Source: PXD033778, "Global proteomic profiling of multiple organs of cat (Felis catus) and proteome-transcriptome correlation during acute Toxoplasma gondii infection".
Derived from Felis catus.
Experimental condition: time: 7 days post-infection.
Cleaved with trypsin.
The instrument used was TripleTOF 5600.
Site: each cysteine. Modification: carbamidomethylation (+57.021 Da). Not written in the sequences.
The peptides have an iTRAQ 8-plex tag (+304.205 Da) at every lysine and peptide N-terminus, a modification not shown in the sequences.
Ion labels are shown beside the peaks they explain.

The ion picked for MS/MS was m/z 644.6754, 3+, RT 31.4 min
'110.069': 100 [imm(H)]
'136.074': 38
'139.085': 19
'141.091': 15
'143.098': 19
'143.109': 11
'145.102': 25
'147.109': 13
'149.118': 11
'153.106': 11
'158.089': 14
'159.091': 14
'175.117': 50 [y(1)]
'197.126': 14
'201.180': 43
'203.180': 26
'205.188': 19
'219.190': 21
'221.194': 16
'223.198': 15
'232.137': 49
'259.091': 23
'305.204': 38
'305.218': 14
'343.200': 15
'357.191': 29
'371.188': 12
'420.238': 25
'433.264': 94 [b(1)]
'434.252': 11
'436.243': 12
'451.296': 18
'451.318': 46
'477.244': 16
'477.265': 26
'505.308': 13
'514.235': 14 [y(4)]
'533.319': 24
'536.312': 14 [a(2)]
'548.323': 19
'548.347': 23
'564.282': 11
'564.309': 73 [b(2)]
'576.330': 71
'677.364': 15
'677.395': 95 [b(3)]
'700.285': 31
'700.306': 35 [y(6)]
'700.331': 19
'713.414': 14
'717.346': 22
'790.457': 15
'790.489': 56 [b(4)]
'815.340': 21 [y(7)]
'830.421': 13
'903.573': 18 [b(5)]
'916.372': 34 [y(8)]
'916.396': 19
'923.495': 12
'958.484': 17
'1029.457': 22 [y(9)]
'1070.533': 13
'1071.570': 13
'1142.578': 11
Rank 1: QMLIIITDGESHDR
Chance of being right: 99%
Other possibilities: none found
Mods: only the fixed ones
Molecular formula: C75[13C]7H138N23[15N]O27S
Theoretical neutral mass: 1931.0089 Da
Error: -2.4 ppm
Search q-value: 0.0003
Species: Felis catus
Order not fixed by the main ion series: G9-E10, S11-D13